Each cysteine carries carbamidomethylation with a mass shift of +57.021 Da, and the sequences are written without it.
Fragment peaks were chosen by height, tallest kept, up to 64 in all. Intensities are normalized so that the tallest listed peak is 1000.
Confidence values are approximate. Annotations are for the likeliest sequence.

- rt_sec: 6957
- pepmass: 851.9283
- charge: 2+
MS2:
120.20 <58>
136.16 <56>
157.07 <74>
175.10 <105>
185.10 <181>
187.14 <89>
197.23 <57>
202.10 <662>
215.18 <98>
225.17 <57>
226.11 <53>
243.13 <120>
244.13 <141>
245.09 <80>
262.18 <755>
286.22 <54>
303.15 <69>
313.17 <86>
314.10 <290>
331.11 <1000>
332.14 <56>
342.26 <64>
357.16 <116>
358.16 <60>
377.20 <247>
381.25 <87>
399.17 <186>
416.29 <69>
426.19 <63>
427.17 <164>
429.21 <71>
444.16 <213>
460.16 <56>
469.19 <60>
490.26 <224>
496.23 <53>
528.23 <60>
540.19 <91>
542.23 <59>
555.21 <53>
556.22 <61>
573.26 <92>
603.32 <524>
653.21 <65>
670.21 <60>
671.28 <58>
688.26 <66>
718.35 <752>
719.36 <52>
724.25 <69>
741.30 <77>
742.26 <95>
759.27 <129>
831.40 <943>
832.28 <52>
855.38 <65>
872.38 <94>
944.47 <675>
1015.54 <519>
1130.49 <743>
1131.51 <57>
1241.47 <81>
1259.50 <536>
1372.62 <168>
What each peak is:
157.07	y1-H2O+
175.10	y1+
185.10	b2-NH3+
202.10	b2+
244.13	y2-H2O+
262.18	y2+
303.15	a3+
313.17	b3-H2O+
314.10	b3-NH3+
331.11	b3+
377.20	y3+
426.19	b4-H2O+
427.17	b4-NH3+
444.16	b4+
490.26	y4+
555.21	b5-H2O+
556.22	b5-NH3+
573.26	b5+
603.32	y5+
670.21	b6-H2O+
688.26	b6+
718.35	y6+
719.36	y6+ M+1
741.30	b7-H2O+
742.26	b7-NH3+
759.27	b7+
831.40	y7+
832.28	y7+ M+1
855.38	b8-NH3+
872.38	b8+
944.47	y8+
1015.54	y9+
1130.49	y10+
1131.51	y10+ M+1
1259.50	y11+
1372.62	y12+
Candidates, best first:
#1 SNELEDALLDLLDSR: 99%
Mods: none | Formula: C71H119N19O29 | Share of listed intensity explained: 83% | Bonds covered: 13 of 14 | Measured neutral mass: 1701.842 Da | Order not fixed by the main ion series: S1-N2

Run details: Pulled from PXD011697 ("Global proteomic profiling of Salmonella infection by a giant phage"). Sample: Salmonella phage SPN3US. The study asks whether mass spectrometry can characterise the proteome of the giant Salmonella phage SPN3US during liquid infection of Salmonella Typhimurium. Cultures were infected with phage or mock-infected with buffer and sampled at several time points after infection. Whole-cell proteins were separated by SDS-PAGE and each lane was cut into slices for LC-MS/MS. Digestion: trypsin. Source instrument: Orbitrap Fusion Lumos. Expect fragment mass errors of up to 0.5 m/z.